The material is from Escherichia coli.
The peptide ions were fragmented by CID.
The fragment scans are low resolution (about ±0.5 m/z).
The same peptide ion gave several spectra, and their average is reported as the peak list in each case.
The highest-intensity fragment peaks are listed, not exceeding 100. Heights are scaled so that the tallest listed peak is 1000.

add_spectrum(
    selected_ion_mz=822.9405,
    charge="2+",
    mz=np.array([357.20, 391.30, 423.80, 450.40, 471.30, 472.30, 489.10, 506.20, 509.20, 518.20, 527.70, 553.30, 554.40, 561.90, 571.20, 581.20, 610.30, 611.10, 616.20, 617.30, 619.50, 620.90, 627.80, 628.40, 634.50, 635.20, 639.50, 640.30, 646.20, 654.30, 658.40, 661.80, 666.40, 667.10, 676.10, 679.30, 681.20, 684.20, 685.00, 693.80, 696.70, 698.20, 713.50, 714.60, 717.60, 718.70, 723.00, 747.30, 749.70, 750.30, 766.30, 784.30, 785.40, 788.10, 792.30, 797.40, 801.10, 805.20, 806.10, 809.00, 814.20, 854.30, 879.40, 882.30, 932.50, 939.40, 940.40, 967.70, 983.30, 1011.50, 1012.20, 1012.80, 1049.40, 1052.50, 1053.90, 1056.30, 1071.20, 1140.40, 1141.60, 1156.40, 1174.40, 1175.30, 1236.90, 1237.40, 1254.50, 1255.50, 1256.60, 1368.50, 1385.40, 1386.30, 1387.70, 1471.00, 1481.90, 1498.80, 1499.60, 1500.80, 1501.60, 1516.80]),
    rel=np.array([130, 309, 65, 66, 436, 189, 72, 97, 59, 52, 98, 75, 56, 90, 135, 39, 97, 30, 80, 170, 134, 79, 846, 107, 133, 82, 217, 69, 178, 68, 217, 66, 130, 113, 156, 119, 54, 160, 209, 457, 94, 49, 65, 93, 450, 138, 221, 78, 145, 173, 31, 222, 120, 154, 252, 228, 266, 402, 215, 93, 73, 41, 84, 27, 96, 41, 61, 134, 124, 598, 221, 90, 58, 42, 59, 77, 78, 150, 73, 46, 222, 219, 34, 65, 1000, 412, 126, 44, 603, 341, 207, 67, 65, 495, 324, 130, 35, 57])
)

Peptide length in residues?
Length: 15 residues.

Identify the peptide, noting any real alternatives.
SLNRPAGTTIQDMIK (firm, 99%)

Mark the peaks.
391.30: y3, 471.30: b4, 472.30: b4 iso1, 506.20: y4, 616.20: y5-H2O, 617.30: y5-NH3, 627.80: b12++, 634.50: y5, 639.50: b6, 679.30: b7-NH3, 723.00: y13++, 747.30: y6, 797.40: b8, 932.50: y8-NH3, 1011.50: b10, 1174.40: y11, 1254.50: b12, 1255.50: b12 iso1, 1368.50: b13-NH3, 1498.80: b14